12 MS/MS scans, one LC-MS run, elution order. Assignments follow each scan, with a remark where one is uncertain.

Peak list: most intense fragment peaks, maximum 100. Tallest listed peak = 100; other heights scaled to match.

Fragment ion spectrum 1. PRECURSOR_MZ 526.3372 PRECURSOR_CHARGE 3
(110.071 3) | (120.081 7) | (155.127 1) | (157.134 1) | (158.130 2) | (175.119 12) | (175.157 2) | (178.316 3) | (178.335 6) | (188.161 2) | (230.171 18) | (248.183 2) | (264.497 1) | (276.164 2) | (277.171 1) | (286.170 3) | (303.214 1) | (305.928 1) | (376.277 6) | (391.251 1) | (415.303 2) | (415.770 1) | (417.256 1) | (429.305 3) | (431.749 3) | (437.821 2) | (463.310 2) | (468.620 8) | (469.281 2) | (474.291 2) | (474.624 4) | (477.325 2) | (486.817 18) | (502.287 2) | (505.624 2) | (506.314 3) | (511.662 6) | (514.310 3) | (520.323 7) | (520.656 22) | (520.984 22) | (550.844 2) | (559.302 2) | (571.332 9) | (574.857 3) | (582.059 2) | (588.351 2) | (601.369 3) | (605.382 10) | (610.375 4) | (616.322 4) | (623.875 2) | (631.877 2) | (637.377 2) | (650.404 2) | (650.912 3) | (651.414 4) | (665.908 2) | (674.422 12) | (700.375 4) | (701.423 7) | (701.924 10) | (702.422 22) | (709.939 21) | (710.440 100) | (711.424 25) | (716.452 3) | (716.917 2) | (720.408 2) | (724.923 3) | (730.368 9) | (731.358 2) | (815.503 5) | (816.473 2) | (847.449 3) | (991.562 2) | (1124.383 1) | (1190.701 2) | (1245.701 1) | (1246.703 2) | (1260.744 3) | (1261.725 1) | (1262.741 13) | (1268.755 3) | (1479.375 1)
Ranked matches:
* AK[+229.1629]AK[+229.1629]DQTK[+229.1629] [75%]
Assigned peaks: 520.66: precursor-17(3+), 486.82: b5(2+), 230.17: intact tag, 605.38: y3, 376.28: y1, 429.31: b2, 601.37: b7(2+), 574.86: y6(2+), 477.33: y2, 588.35: y3-17, 550.84: b6(2+), 720.41: y4

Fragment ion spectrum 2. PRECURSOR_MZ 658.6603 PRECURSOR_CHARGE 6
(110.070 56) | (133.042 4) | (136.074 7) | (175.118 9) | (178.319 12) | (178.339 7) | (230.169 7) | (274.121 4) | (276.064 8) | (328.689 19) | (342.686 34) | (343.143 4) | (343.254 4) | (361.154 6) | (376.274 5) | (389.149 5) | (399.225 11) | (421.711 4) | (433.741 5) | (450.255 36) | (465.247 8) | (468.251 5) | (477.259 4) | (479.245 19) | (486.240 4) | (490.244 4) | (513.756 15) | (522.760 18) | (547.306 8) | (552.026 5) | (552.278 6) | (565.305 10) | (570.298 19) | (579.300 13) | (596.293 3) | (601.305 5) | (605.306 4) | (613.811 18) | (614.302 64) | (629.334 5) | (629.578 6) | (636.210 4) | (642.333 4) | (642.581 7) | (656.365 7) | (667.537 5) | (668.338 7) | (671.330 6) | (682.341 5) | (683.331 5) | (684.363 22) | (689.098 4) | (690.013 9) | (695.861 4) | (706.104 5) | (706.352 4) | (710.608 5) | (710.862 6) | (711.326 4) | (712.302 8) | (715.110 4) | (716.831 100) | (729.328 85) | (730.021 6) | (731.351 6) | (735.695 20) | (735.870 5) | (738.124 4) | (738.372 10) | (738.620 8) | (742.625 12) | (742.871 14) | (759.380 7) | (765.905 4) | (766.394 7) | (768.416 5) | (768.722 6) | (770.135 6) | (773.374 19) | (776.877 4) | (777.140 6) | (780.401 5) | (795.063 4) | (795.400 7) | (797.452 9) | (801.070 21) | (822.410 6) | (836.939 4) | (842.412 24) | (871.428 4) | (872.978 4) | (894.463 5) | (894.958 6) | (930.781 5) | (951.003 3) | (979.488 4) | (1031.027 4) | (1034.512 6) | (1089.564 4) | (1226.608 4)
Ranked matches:
* [+229.1629]-GYPHLC[+57.0215]SIC[+57.0215]DLPVHSNK[+229.1629]EWSQHIN[+0.9840]GASHSR picked at isotope +1 [90%]
Assigned peaks: 716.83: b10(2+), 729.33: y7, 614.30: y6, 110.07: immonium H, 450.26: b2, 342.69: b4(2+), 842.41: y8, 684.36: b4, 801.07: y19(3+), 735.70: y17(3+), 773.37: b11(2+), 570.30: b8-18(2+), 479.25: b6(2+), 522.76: b7(2+), 513.76: b7-18(2+), 579.30: b8(2+), 399.23: b5(2+), 690.01: y16(3+), 797.45: b5, 175.12: y1, 547.31: b3, 712.30: y7-17, 276.06: internal-C[+57.0215]D, 230.17: intact tag, 136.07: immonium Y, 768.72: y18(3+), 361.15: internal-LC[+57.0215]S, 1034.51: y16(2+), 389.15: internal-IC[+57.0215]D, 486.24: y4, 343.14: internal-LC[+57.0215]S-18, 871.43: b13(2+), 711.33: y7-18, 490.24: y9(2+), 133.04: immonium C(cam), 421.71: y8(2+), 274.12: internal-LC[+57.0215], 596.29: y6-18

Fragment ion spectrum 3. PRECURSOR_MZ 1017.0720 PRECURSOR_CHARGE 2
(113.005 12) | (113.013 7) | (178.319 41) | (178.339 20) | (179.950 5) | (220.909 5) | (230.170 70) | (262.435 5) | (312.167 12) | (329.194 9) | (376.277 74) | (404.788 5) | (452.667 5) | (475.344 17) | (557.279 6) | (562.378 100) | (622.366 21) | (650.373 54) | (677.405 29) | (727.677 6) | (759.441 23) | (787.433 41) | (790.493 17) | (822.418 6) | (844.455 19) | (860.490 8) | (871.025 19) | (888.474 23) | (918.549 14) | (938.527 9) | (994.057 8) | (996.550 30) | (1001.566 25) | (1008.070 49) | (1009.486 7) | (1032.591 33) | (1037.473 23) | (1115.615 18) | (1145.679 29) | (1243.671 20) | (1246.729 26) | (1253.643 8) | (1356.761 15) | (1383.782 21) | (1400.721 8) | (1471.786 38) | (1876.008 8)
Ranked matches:
* [+229.1629]-GYK[+72.0211]HTLNQIDSVK[+229.1629] [75%]
Assigned peaks: 562.38: y3, 376.28: y1, 230.17: intact tag, 650.37: b3, 1008.07: precursor-18(2+), 787.43: b4, 1471.79: b10, 1032.59: y7, 1145.68: y8, 677.41: y4, 1246.73: y9, 1001.57: b6, 759.44: a4, 888.47: b5, 1383.78: y10, 1243.67: b8, 1115.62: b7, 475.34: y2, 790.49: y5, 1356.76: b9, 918.55: y6, 860.49: a5

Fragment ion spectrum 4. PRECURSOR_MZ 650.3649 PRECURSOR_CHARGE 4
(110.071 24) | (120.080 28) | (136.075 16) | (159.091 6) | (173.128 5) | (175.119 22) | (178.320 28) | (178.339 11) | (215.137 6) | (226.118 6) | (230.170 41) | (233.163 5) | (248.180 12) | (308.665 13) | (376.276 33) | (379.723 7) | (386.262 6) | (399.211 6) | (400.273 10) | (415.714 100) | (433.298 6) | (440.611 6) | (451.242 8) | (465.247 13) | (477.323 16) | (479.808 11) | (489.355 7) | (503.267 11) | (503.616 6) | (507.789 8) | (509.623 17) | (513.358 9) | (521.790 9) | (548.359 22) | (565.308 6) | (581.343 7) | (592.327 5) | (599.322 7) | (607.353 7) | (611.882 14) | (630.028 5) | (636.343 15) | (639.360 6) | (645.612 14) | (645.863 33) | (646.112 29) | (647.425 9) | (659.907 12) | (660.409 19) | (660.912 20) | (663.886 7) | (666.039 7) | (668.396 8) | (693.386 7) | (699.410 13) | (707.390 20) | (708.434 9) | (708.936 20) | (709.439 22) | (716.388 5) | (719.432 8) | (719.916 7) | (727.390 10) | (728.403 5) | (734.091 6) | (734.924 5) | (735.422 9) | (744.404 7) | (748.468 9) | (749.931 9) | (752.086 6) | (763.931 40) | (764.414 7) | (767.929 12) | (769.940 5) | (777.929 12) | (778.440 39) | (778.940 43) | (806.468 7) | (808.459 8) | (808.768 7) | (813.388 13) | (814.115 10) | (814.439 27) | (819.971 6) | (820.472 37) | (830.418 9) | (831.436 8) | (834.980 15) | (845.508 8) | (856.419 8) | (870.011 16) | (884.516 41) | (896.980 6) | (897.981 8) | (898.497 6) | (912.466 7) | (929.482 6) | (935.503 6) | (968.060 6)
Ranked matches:
* [+229.1629]-DRDVDVLSAALK[+229.1629]EQLSHSR picked at isotope +1 [99%]
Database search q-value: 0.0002
Assigned peaks: 415.71: b5(2+), 778.94: y12(2+) iso1, 230.17: intact tag, 884.52: y14(2+), 778.44: y12(2+), 645.86: precursor-17(4+), 646.11: precursor-17(4+) iso1, 110.07: immonium H, 175.12: y1, 636.34: b10(2+), 834.98: y13(2+), 645.61: precursor-18(4+), 308.67: b3(2+), 813.39: b5-17, 699.41: y10(2+), 465.25: b6(2+), 727.39: y6, 830.42: b5, 735.42: y11(2+) iso1, 521.79: b7(2+), 856.42: y7, 663.89: y9(2+), 912.47: b6-17, 599.32: y5, 581.34: b12(3+), 607.35: y8(2+), 929.48: b6, 565.31: b8(2+), 399.21: y3, 734.92: y11(2+)

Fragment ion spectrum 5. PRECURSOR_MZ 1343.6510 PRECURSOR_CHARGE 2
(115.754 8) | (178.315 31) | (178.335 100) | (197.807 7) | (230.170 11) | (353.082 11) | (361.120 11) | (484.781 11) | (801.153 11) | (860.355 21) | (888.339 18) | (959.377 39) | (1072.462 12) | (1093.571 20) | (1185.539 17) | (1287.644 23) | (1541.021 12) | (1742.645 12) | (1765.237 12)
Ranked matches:
* C[+57.0215]EAFGWHAIIVDGHSVEELC[+57.0215]K[+229.1629] [90%]
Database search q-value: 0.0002
Assigned peaks: 959.38: b8, 1287.64: y9, 1093.57: y7, 888.34: b7, 1185.54: b10, 1072.46: b9, 361.12: b3, 230.17: intact tag

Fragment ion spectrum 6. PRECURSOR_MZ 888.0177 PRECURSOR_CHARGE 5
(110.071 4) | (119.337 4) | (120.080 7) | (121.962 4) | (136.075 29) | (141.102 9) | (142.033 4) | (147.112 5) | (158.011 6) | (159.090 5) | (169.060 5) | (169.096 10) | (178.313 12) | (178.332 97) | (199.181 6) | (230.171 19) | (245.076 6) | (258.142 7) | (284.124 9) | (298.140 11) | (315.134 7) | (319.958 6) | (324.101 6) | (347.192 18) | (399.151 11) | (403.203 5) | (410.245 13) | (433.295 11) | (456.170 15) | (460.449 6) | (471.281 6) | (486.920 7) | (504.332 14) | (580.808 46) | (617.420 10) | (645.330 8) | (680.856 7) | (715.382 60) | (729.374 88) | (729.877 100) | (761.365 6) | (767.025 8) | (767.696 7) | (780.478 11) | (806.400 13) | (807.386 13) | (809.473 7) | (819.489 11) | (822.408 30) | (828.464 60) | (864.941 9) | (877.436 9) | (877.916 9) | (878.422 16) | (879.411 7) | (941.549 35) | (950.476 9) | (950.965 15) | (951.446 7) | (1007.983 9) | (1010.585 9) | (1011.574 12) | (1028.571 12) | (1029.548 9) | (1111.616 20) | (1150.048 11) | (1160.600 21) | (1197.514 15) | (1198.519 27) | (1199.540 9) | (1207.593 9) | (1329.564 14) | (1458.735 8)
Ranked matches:
* [+229.1629]-QLEDILSTYC[+57.0215]VDNNQGGPGEDGAQGEPAEPEDAEK[+229.1629]SR picked at isotope +2 [25%]
* [+229.1629]-QLEDILSTYC[+57.0215]VDNN[+0.9840]QGGPGEDGAQGEPAEPEDAEK[+229.1629]SR picked at isotope +1 [25%]
* [+229.1629]-QLEDILSTYC[+57.0215]VDN[+0.9840]NQGGPGEDGAQGEPAEPEDAEK[+229.1629]SR picked at isotope +1 [25%]
* [+229.1629]-QLEDILSTYC[+57.0215]VDNNQ[+0.9840]GGPGEDGAQGEPAEPEDAEK[+229.1629]SR picked at isotope +1 [5%]
Deamidation and a 13C precursor both add about 1 Da.
Assigned peaks, assuming the first: 729.88: y11(2+) iso1, 729.37: y11(2+), 715.38: b4, 828.46: b5, 580.81: y8(2+), 941.55: b6, 822.41: y13(2+), 136.08: immonium Y, 1160.60: y8, 1111.62: b8-18, 230.17: intact tag, 878.42: y14-17(2+) iso1, 456.17: internal-PGEDG, 410.25: y5(2+), 1028.57: b7, 399.15: internal-PGED, 819.49: y5, 298.14: internal-EPA, 169.10: internal-PA, 284.12: internal-PGE, 877.44: y14-18(2+), 141.10: internal-PA-28, 950.48: y16(2+), 877.92: y14-17(2+), 1007.98: y17(2+), 1010.59: b7-18, 645.33: y9(2+), 680.86: y10(2+), 324.10: internal-YC[+57.0215], 245.08: internal-ED

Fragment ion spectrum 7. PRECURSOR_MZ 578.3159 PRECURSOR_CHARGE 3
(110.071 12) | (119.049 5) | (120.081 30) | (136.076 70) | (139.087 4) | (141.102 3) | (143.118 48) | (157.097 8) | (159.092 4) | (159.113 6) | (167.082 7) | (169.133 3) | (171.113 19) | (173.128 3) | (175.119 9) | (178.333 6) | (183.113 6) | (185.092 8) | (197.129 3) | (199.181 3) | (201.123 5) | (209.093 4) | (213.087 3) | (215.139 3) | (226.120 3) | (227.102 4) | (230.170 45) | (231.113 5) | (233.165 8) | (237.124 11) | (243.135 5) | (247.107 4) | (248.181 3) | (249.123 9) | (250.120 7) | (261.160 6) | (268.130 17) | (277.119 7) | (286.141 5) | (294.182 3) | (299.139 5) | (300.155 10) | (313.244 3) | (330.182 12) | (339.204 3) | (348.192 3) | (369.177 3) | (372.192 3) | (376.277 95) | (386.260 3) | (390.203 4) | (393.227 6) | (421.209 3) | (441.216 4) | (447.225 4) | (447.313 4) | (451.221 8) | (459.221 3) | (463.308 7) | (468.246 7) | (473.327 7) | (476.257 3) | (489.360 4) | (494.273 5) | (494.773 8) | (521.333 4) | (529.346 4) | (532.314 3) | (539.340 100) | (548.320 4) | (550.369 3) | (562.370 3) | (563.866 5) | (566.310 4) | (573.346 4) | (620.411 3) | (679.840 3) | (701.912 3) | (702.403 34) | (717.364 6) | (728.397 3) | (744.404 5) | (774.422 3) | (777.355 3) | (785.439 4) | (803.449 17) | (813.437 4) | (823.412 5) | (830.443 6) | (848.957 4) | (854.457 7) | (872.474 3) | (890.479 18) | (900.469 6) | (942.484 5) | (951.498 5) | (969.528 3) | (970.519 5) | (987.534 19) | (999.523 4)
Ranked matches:
* GLEFLSVPSTYYK[+229.1629] [99%]
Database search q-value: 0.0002
Assigned peaks: 539.34: y2, 376.28: y1, 136.08: immonium Y, 143.12: a2, 230.17: intact tag, 702.40: y3, 120.08: immonium F, 987.53: y6, 171.11: b2, 890.48: y5, 803.45: y4, 268.13: internal-PST-18, 330.18: internal-FLS-18, 300.16: b3, 249.12: internal-EF-28, 233.17: internal-FL-28, 185.09: internal-PS, 157.10: internal-PS-28, 277.12: internal-EF, 167.08: internal-PS-18, 261.16: internal-FL, 393.23: y4-18(2+), 183.11: internal-LS-18, 286.14: internal-PST, 494.27: y6(2+), 243.14: internal-LE, 970.52: y6-17, 201.12: internal-LS, 390.20: internal-LEF, 447.23: b4, 785.44: y4-18, 521.33: y2-18, 969.53: y6-18, 197.13: internal-VP, 348.19: internal-FLS, 372.19: internal-LEF-18, 728.40: b7-18, 872.47: y5-18, 173.13: internal-LS-28, 169.13: internal-VP-28, 215.14: internal-LE-28

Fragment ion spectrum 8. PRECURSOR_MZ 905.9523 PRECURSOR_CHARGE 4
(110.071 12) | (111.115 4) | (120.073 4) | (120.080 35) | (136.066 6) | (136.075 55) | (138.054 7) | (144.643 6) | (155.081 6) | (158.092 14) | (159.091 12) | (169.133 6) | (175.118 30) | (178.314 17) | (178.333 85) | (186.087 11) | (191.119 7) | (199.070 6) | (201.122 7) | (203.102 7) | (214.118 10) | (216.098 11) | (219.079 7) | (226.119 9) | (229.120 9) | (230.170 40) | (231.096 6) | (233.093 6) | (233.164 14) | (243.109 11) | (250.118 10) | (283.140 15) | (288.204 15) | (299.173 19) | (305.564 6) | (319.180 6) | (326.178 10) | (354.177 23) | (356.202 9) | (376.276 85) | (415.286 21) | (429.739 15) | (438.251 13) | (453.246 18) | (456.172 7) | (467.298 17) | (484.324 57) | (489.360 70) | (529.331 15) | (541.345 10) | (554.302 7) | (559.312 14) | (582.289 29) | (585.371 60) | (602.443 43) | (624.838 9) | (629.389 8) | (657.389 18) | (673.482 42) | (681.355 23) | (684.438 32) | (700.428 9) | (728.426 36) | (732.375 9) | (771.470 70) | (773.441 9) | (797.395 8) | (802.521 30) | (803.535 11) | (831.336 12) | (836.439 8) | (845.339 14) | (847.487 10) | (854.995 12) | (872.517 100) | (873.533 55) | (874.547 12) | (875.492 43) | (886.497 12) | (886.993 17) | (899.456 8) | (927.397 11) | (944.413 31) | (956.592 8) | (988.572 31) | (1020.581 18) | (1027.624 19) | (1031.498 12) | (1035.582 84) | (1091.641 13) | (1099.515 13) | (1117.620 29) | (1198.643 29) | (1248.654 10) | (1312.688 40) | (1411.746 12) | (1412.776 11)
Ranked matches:
* GK[+229.1629]NQAFIEMNTEEAANTMVNYYTSVTPVLR [99%]
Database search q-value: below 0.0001
Assigned peaks: 872.52: y8, 1035.58: y9, 771.47: y7, 585.37: y5, 484.32: y4, 136.08: immonium Y, 875.49: b6, 230.17: intact tag, 1312.69: y11, 728.43: b5, 120.08: immonium F, 684.44: y6, 988.57: b7, 175.12: y1, 1198.64: y10, 1117.62: b8, 415.29: b2, 657.39: b4, 467.30: y4-17, 529.33: b3, 288.20: y2, 429.74: b6-17(2+), 559.31: b8(2+), 158.09: y1-17, 438.25: b6(2+), 1031.50: b17-17(2+), 1411.75: y12, 243.11: internal-NQ, 216.10: internal-NT, 186.09: internal-AN, 1248.65: b9, 214.12: internal-VN, 700.43: a5, 732.38: b11(2+), 356.20: b5-17(2+), 624.84: b9(2+), 629.39: a4, 203.10: internal-TE-28, 201.12: internal-VT, 233.09: internal-TM, 231.10: internal-TE

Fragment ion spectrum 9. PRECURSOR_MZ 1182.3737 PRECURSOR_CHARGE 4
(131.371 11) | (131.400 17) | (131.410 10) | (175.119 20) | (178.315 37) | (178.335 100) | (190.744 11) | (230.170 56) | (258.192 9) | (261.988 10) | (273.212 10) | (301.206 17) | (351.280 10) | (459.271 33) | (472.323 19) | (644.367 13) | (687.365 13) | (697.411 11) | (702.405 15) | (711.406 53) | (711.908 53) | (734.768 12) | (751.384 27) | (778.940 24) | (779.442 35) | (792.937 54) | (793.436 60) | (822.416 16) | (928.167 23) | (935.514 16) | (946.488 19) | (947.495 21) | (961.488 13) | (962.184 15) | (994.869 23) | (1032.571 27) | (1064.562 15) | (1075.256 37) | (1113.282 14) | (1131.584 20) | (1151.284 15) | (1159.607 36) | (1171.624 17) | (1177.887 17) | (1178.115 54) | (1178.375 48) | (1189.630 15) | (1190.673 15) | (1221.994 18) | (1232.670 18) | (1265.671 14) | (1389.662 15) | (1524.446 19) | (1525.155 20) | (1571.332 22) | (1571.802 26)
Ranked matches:
* [+229.1629]-ASAYEALEK[+229.1629]YPMAYVDYK[+229.1629]TVLQIDDNVTSAVEGINR picked at isotope +2 [90%]
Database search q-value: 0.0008
Assigned peaks: 793.44: b10(2+) iso1, 230.17: intact tag, 792.94: b10(2+), 711.91: b9(2+) iso1, 711.41: b9(2+), 1159.61: y11, 459.27: b3, 751.38: b5, 947.50: y9 iso1, 175.12: y1, 946.49: y9, 1232.67: y20(2+), 301.21: b1, 935.51: b7, 822.42: b6, 702.41: b9-18(2+), 1389.66: y13, 1064.56: b8, 687.37: y6, 273.21: a1

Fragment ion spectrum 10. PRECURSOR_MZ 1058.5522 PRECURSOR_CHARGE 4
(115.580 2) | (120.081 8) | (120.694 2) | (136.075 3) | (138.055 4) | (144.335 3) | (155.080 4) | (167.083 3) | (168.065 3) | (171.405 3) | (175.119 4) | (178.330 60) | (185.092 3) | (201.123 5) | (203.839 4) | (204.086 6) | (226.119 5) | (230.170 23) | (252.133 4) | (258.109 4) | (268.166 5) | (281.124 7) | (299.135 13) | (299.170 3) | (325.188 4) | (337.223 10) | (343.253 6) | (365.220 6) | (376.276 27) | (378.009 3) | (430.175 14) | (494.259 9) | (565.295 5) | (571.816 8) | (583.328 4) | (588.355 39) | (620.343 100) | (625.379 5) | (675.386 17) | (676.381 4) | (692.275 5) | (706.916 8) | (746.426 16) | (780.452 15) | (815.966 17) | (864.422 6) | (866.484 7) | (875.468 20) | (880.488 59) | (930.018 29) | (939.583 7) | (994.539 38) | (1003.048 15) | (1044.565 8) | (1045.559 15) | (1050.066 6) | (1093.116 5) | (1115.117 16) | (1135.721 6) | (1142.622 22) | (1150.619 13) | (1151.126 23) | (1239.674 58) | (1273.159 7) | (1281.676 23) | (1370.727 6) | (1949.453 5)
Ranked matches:
* [+229.1629]-LVLNRNPVNYFAEVEQIAFDPSNMPPGIEASPDK[+229.1629] picked at isotope +1 [90%]
* [+229.1629]-LVLNRNPVNYFAEVEQIAFDPSN[+0.9840]MPPGIEASPDK[+229.1629] [5%]
Deamidation and a 13C precursor both add about 1 Da.
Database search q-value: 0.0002
Assigned peaks, assuming the first: 620.34: y10(2+), 880.49: b13(2+), 1239.67: y10, 588.36: y3, 994.54: b15(2+), 930.02: b14(2+), 376.28: y1, 230.17: intact tag, 1281.68: b20(2+), 1151.13: b18(2+) iso1, 1142.62: y9, 875.47: y6, 675.39: y4, 815.97: b12(2+), 746.43: y5, 1115.12: b17(2+), 1045.56: y8, 780.45: b11(2+), 430.18: internal-PSNM, 1150.62: b18(2+), 299.14: internal-PSN, 494.26: internal-PPGIE, 120.08: immonium F, 706.92: b10(2+), 571.82: y9(2+), 281.12: internal-PSN-18, 1273.16: b20-17(2+), 939.58: b6, 343.25: b1, 1050.07: b16-17(2+), 1135.72: b8, 365.22: internal-PPGI, 1370.73: y11, 625.38: b9(2+), 268.17: internal-PGI, 565.30: internal-PPGIEA, 252.13: internal-PPG, 155.08: internal-PG, 258.11: internal-EQ, 136.08: immonium Y, 185.09: internal-PS, 167.08: internal-PS-18

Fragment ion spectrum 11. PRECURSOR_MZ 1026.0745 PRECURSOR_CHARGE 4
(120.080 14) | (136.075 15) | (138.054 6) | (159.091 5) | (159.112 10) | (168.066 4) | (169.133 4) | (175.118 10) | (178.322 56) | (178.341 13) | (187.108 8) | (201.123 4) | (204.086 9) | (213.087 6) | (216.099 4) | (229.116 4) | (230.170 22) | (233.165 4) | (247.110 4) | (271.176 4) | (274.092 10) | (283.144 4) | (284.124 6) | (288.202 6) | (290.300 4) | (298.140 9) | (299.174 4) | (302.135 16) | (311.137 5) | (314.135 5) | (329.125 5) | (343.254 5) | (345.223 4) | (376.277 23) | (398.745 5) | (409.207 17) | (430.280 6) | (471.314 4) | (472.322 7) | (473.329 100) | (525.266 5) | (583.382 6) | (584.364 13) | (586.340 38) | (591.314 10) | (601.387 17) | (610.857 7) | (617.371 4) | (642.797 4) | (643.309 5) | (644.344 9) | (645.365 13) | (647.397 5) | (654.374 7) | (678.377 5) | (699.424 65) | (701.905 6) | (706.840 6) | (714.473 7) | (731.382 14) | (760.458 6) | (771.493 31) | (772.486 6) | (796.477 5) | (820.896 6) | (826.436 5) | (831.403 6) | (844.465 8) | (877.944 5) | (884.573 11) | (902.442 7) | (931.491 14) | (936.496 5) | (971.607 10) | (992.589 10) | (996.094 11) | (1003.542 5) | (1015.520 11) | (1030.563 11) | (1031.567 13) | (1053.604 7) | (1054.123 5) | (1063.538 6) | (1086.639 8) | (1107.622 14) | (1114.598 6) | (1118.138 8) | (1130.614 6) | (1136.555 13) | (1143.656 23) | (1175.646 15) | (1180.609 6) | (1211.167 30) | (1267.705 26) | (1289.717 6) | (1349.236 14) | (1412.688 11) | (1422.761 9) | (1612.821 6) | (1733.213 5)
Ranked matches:
* [+229.1629]-IQDLPPVDLSLVNK[+229.1629]DEN[+0.9840]AIYFLGNSLGLQPK[+229.1629] picked at isotope +2 [80%]
* [+229.1629]-IQDLPPVDLSLVNK[+229.1629]DENAIYFLGN[+0.9840]SLGLQPK[+229.1629] picked at isotope +2 [5%]
Assigned peaks, assuming the first: 473.33: y2, 699.42: b4, 586.34: b3, 771.49: y5, 1211.17: b18(2+), 1267.71: b19(2+), 376.28: y1, 230.17: intact tag, 601.39: y3, 409.21: internal-PPVD, 136.08: immonium Y, 1175.65: b17(2+), 1107.62: b8, 1349.24: b20(2+), 120.08: immonium F, 584.36: y3-17, 884.57: y6, 996.09: b14(2+), 971.61: y7, 992.59: b7, 1422.76: b21(2+), 1118.14: b16(2+), 1053.60: b15(2+), 714.47: y4, 1289.72: b10-18, 701.91: y11(2+), 343.25: b1, 796.48: b5, 311.14: internal-YF, 283.14: internal-YF-28, 471.31: b2, 201.12: internal-LS

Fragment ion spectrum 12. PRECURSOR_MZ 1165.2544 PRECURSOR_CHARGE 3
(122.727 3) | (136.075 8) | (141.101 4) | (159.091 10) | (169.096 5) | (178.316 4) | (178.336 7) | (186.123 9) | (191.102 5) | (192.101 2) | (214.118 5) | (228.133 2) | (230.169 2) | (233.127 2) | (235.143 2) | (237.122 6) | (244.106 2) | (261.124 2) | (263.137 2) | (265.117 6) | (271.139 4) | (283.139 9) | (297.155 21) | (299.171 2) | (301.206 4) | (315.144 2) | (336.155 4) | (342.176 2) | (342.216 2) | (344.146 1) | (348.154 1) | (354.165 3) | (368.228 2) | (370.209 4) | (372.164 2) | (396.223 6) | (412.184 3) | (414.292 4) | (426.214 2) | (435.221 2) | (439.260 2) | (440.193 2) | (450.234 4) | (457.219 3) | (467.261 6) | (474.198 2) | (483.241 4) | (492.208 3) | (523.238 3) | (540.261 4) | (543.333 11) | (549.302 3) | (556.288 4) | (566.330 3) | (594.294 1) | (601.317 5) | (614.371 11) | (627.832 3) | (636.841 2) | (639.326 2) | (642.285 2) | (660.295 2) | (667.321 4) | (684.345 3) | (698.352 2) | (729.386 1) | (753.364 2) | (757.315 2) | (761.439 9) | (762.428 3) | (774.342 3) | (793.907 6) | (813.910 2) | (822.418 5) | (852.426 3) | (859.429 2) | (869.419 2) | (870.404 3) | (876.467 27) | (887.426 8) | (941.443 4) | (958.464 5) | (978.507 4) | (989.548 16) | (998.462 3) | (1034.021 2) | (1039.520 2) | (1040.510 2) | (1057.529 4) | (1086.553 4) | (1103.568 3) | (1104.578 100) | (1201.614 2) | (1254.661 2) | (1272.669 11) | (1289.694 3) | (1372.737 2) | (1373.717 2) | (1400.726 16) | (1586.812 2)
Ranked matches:
* [+229.1629]-ALEAFDLDPAQWGVNVQPYSGSPANLAVYTA [90%]
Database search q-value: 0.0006
Assigned peaks: 1104.58: b8, 876.47: b6, 297.16: internal-PAQ, 989.55: b7, 1400.73: b11, 543.33: b3, 1272.67: b10, 614.37: b4, 159.09: immonium W, 761.44: b5, 283.14: internal-PAN, 186.12: internal-VN-28, 136.08: immonium Y, 467.26: internal-PANLA, 237.12: internal-YT-28, 265.12: internal-YT, 396.22: internal-PANL, 191.10: y2, 169.10: internal-PA, 214.12: internal-VN, 301.21: b1, 370.21: internal-GVNV, 271.14: internal-GVN, 336.16: y3-18, 414.29: b2, 141.10: internal-PA-28, 354.17: y3, 492.21: internal-PYSGS, 566.33: internal-PANLAV, 457.22: internal-WGVN, 412.18: internal-DPAQ, 435.22: y4-18, 1372.74: a11, 372.16: internal-QWG, 235.14: internal-VY-28, 230.17: intact tag, 342.18: internal-NVQ, 244.11: internal-WG, 299.17: internal-ANL, 639.33: internal-PAQWGV, 228.13: internal-VQ, 233.13: internal-PY-28, 1586.81: b12, 1254.66: b10-18, 261.12: internal-PY, 263.14: internal-VY, 315.14: internal-QW, 348.15: internal-EAF, 344.15: internal-DLD

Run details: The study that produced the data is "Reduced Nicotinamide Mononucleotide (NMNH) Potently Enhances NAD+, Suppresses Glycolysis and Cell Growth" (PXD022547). The sample was prepared from Homo sapiens. The study tests whether reduced nicotinamide mononucleotide (NMNH) raises NAD+ and NADH more strongly than NMN and how it affects glycolysis, the TCA cycle and cell growth. Proteomics of human cultured cells treated with NMNH or control used TMT sixplex labelling, so each run holds a mix of conditions, apparently split into HPLC fractions. Sample conditions: material: cultured cells. Proteins were digested with trypsin. For these measurements the instrument was Orbitrap Fusion Lumos and fragmentation was done by HCD.